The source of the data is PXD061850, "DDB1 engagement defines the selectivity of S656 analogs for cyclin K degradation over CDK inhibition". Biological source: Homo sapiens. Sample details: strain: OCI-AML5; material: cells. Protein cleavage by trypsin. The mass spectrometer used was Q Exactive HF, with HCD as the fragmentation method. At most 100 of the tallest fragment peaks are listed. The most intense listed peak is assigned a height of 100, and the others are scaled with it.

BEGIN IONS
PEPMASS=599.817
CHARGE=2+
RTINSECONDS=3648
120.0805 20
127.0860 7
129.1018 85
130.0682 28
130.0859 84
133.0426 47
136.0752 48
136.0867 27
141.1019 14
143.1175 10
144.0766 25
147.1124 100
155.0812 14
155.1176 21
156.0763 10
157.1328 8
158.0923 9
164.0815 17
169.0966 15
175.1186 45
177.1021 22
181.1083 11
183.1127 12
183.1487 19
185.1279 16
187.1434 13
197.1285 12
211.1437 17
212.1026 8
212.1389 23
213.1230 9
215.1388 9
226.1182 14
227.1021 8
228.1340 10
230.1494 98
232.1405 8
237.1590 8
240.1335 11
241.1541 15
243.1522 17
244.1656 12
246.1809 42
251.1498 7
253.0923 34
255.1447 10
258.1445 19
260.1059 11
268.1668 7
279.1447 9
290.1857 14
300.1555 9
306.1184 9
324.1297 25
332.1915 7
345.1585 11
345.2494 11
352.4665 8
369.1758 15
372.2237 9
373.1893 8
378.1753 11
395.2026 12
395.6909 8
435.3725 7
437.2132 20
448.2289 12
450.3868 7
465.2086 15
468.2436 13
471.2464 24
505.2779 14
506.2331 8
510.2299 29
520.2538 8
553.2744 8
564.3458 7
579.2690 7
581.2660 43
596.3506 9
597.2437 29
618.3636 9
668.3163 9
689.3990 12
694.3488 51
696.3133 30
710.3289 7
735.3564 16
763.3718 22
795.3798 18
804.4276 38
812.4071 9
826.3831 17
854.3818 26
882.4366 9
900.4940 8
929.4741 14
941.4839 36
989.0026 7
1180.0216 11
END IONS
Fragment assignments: 129.1018 y1-H2O | 130.0859 y1-NH3 | 133.0426 imm. C(cam) | 147.1124 y1 | 230.1494 a2 | 240.1335 b2-H2O | 246.1809 y2 | 258.1445 b2 | 300.1555 internal DAL | 324.1297 internal HDA | 345.1585 internal ALC[+57.0215] | 345.2494 y3 | 373.1893 internal LC[+57.0215]V | 395.2026 b3 | 437.2132 internal LHDA | 471.2464 y8²⁺ | 505.2779 y4 | 510.2299 b4 | 553.2744 a5 | 581.2660 b5 | 618.3636 y5 | 689.3990 y6 | 694.3488 b6 | 804.4276 y7 | 826.3831 a7 | 854.3818 b7 | 941.4839 y8
Sequence: [+57.0215]-SLHDALC[+57.0215]VVK (fair)